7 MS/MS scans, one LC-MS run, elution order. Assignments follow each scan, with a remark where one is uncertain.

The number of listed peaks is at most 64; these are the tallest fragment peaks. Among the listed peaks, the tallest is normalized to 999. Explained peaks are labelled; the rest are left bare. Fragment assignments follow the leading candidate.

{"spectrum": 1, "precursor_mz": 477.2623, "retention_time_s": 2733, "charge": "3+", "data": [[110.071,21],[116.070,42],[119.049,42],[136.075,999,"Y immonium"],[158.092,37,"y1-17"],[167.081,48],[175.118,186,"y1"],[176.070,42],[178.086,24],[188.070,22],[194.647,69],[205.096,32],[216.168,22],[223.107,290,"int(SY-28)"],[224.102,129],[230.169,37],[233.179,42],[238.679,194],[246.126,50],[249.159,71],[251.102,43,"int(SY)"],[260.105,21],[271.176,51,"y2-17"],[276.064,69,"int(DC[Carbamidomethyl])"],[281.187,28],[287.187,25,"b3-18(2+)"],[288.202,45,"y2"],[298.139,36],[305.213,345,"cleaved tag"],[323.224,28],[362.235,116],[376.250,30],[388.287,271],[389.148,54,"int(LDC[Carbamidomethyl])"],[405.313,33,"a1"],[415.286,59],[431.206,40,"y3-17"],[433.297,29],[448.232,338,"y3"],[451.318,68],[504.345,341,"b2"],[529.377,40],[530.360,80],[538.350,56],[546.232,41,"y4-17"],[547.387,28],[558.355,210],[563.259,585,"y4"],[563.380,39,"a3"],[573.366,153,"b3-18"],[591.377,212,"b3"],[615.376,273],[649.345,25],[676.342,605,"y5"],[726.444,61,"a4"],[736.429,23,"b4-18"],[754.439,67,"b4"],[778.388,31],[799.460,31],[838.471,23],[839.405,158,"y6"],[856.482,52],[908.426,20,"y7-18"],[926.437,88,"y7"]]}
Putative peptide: K[TMTpro]ASYLDC[Carbamidomethyl]IR [0.85] or [TMTpro]-KASYLDC[Carbamidomethyl]IR [0.10]
The fragments leave the site open.
Modifications: a TMTpro tag on K1 and carbamidomethylation on C7; Calculated mass: 1428.7720 Da; Error: -4.8 ppm; Protein's organism: Homo sapiens

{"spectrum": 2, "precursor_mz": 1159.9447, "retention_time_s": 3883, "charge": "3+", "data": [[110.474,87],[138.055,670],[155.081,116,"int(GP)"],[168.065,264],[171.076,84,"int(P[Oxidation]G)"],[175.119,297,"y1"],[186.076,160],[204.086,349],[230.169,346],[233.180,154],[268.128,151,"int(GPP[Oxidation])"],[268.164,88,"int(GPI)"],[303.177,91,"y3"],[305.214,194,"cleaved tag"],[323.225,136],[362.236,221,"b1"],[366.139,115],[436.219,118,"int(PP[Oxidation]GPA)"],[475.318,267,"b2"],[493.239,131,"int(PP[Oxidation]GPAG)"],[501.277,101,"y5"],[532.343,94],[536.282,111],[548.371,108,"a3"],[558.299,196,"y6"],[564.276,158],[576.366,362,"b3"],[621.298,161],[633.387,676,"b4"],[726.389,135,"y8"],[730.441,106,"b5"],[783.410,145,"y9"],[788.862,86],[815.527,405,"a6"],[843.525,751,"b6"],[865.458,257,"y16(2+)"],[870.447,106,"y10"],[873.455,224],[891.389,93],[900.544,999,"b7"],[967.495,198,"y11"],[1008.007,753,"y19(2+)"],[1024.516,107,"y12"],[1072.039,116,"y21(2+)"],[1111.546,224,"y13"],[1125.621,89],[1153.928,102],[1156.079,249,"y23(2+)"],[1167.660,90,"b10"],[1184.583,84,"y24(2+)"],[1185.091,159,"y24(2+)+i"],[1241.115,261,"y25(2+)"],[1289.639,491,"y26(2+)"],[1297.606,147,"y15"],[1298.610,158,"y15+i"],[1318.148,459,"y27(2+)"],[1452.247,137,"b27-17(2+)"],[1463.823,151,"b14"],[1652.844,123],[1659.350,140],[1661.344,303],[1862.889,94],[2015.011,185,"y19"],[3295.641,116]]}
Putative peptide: [TMTpro]-GLTGPIGPP[Oxidation]GPAGAP[Oxidation]GDK[TMTpro]GESGPSGPAGPTGAR [0.75] or something else [0.25]

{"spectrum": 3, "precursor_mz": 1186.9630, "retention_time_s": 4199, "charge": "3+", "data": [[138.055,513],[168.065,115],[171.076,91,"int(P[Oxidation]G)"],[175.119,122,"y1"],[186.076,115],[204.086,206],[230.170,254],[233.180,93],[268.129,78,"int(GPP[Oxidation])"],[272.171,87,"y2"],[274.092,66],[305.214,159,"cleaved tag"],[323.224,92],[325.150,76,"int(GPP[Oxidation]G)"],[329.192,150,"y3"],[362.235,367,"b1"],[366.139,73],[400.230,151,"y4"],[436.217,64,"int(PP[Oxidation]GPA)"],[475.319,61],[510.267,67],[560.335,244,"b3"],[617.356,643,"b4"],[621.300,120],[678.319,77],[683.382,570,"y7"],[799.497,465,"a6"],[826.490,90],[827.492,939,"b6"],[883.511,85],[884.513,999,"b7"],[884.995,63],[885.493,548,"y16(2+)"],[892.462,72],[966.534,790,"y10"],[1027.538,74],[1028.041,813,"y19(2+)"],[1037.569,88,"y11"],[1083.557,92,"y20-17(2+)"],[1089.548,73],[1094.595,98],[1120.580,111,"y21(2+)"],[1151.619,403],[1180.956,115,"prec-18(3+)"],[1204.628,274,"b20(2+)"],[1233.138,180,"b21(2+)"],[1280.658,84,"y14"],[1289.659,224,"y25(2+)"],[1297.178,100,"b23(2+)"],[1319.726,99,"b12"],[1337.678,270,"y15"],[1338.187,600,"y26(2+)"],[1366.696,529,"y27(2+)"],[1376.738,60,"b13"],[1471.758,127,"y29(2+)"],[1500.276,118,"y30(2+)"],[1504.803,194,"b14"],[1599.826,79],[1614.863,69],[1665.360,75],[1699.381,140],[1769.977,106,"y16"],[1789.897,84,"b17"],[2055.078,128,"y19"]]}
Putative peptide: [TMTpro]-GPTGPIGPP[Oxidation]GPAGQP[Oxidation]GDK[TMTpro]GEGGAP[Oxidation]GLP[Oxidation]GIAGPR [0.70] or something else [0.30]

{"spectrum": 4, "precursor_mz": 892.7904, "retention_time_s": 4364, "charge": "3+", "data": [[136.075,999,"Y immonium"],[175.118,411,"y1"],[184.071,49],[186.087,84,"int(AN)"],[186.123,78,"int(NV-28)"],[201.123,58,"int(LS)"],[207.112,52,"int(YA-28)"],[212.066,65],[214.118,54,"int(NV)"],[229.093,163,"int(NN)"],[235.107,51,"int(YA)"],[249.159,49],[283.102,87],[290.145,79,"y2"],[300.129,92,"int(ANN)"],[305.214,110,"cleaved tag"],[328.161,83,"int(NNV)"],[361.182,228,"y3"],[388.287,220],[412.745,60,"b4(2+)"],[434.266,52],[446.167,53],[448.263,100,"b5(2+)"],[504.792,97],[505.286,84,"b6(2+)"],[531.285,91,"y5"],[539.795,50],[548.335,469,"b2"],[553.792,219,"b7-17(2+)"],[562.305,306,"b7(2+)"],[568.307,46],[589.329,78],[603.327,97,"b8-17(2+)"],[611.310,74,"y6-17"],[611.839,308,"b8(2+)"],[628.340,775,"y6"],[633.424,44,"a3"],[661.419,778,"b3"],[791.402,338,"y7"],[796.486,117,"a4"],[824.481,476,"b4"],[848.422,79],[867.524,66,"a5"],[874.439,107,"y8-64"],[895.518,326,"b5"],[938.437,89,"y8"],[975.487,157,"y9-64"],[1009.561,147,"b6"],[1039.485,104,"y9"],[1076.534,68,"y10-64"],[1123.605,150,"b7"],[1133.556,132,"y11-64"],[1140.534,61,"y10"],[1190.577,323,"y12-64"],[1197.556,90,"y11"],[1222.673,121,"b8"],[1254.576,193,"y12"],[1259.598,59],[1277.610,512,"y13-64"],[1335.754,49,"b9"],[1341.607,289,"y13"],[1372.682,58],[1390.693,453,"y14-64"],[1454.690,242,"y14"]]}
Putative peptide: K[TMTpro]DLYANNVLSGGTTM[Oxidation]YPGIADR [0.99]
Modifications: a TMTpro tag on K1 and oxidation on M15; Calculated mass: 2675.3550 Da; Error: -2.1 ppm

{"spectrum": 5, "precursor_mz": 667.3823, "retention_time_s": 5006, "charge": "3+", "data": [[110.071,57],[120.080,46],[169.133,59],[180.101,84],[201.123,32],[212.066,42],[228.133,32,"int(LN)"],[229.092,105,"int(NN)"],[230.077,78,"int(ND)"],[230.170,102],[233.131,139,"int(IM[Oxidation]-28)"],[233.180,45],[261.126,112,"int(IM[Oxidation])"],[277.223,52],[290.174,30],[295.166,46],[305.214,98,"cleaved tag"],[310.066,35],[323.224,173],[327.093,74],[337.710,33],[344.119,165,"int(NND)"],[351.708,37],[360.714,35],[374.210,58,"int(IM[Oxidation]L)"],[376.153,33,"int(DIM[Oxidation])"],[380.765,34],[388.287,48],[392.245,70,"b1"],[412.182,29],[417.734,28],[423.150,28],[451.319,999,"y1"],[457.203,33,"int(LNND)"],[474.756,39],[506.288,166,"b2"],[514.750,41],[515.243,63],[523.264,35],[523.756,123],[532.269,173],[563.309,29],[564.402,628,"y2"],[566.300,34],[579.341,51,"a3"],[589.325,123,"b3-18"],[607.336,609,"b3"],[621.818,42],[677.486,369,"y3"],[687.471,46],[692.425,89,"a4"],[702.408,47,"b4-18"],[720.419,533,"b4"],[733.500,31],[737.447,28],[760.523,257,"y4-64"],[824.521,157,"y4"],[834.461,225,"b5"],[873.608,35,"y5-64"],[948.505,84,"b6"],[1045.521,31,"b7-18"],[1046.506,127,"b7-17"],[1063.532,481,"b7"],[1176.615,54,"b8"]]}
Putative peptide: [TMTpro]-SNTLNNDIM[Oxidation]LIK[TMTpro] [0.99]
Modifications: a TMTpro tag on the N-terminus, oxidation on M9 and a TMTpro tag on K12; Calculated mass: 1999.1269 Da; Error: -0.9 ppm; Protein's organism: Bos taurus

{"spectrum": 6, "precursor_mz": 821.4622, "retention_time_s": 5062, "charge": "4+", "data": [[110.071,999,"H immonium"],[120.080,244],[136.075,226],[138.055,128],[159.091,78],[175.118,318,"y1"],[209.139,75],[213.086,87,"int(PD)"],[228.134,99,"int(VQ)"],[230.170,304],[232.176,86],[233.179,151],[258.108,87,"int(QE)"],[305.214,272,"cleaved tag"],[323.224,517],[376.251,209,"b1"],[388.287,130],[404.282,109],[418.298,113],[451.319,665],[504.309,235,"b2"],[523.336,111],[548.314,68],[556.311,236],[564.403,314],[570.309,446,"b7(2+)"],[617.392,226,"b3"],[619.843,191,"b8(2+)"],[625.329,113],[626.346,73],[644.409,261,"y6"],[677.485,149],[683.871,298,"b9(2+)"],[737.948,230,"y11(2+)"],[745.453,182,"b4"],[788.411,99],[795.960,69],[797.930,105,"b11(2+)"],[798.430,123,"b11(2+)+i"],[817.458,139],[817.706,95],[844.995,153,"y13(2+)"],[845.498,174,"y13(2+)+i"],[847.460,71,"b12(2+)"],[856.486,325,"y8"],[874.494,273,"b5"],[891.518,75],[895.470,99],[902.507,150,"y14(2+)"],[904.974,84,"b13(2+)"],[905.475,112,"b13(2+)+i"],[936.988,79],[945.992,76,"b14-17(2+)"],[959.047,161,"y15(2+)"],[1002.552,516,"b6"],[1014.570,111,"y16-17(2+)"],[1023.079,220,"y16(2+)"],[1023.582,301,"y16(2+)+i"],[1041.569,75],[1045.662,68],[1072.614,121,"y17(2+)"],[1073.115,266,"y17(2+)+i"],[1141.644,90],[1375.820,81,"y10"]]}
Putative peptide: [TMTpro]-AQIQEQHVQIDVDVSK[TMTpro]PDLTAALR [0.99]
Modifications: a TMTpro tag on the N-terminus and a TMTpro tag on K16; Calculated mass: 3281.8229 Da; Error: -1.0 ppm; Protein's organism: Homo sapiens

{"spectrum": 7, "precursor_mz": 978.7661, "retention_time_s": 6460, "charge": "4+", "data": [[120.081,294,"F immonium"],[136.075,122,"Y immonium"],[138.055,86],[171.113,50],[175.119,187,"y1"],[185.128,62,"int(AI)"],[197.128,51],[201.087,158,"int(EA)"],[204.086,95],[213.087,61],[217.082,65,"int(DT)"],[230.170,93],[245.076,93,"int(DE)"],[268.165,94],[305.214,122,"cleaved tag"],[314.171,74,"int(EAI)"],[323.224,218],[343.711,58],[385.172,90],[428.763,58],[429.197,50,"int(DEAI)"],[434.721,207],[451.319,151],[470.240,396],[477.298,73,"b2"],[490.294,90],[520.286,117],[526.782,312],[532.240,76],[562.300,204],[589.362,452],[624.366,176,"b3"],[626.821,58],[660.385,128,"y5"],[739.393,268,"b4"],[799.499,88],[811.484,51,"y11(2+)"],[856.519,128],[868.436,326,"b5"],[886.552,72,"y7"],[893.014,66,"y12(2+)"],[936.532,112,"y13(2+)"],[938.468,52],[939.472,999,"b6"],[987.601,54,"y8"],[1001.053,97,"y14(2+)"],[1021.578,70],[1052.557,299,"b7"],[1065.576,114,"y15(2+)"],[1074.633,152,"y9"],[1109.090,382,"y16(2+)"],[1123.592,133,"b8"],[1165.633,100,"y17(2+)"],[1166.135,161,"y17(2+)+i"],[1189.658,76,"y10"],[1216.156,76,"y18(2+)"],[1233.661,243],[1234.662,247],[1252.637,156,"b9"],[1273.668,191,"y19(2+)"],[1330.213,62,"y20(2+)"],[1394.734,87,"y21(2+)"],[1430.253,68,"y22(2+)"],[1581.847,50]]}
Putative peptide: [TMTpro]-TAFDEAIAELDTLSEESYK[TMTpro]DSTLIMQLLR isolated at M+1 [0.99]
Modifications: a TMTpro tag on the N-terminus and a TMTpro tag on K19; Calculated mass: 3910.0418 Da; Protein's organism: Homo sapiens

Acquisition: Species sampled: Homo sapiens. The peptides come from proteins digested with trypsin. Instrument: Orbitrap Exploris 480, HCD.